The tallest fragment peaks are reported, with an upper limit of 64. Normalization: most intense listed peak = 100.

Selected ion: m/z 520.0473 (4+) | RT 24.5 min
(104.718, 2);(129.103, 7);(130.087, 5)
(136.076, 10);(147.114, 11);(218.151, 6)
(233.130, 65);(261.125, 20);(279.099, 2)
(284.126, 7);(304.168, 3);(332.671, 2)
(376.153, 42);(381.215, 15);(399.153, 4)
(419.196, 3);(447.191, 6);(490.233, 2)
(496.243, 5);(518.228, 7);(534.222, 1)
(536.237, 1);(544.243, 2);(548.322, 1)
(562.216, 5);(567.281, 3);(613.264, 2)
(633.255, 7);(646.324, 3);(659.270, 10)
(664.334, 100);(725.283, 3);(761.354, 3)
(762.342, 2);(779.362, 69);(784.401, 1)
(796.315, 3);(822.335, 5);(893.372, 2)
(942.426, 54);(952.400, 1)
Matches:
1. RIEAAGGEVVTNVSHIGLVR [0.55]
Precursor neutral mass: 2076.160 Da
Explained peaks:
| m/z | ion |
|---|---|
| 548.32 | y10²⁺ |
| 784.40 | b8 |

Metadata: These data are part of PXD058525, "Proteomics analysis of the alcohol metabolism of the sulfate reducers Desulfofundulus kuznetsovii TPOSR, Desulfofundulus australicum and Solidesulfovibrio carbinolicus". Digested with trypsin. The mass spectrometer used was Orbitrap Exploris 480, with HCD as the fragmentation method.